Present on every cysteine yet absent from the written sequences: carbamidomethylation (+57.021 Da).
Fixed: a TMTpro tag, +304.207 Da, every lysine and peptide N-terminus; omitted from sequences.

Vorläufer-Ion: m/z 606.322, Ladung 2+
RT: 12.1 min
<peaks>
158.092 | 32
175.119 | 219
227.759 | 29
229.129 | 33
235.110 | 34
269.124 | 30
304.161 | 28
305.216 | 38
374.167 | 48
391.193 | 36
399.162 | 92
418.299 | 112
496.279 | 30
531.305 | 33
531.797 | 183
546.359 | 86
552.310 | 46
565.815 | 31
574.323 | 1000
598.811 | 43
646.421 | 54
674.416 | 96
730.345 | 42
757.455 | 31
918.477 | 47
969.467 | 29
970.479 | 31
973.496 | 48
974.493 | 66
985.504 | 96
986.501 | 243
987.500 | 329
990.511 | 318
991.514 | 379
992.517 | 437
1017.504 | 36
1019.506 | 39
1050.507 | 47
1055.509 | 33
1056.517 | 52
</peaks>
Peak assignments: y1-NH3 at 158.09; y1 at 175.12; y2 at 304.16; tag ion at 305.22; y3-NH3 at 374.17; y3 at 391.19; b1 at 418.30; b2 at 546.36; parent-CH4SO(2+) at 574.32; a3 at 646.42; b3 at 674.42; y6-CH4SO at 730.35; b4-CH4SO at 757.46; b6-H2O at 1019.51
Best match: LQQM(ox)SER
Assignment confidence: 99%
Mods: oxidation on M4
Elemental formula: C43[13C]7H87N13[15N]2O17S
Monoisotopic mass: 1210.6301 Da
Intensity explained: 40%
Protein: KxDL motif-containing protein 1 (KXD1, Q9BQD3)
Position in protein: 56-62
Measured neutral mass: 1210.629 Da
Order not fixed by the main ion series: none

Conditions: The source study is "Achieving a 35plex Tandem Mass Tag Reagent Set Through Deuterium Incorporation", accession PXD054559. Biological source: Homo sapiens. Conditions of this sample: material: cells. Proteins were subjected to digestion with trypsin. Fragmentation was done with HCD.